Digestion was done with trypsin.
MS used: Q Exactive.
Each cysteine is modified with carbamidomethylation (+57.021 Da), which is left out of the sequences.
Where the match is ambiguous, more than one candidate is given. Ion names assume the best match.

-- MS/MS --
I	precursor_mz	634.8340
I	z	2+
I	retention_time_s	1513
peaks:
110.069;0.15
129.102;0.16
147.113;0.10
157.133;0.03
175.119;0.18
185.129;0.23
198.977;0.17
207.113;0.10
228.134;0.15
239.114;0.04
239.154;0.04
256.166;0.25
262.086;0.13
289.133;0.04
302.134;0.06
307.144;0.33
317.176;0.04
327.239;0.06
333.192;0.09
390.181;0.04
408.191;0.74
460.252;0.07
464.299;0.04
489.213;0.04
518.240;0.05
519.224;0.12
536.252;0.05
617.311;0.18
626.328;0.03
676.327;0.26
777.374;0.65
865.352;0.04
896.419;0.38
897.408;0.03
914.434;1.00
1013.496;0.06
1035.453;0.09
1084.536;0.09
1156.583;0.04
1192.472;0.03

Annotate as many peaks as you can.
175.119 is y1, 460.252 is y4, 676.327 is y6, 777.374 is y7, 914.434 is y8, 1013.496 is y9, 1084.536 is y10, 185.129 is b2, 256.166 is b3, 896.419 is y8-H2O, 897.408 is y8-NH3, 157.133 is a2, 239.114 is int HT

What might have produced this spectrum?
- IAAVHTSEGLDR: 0.99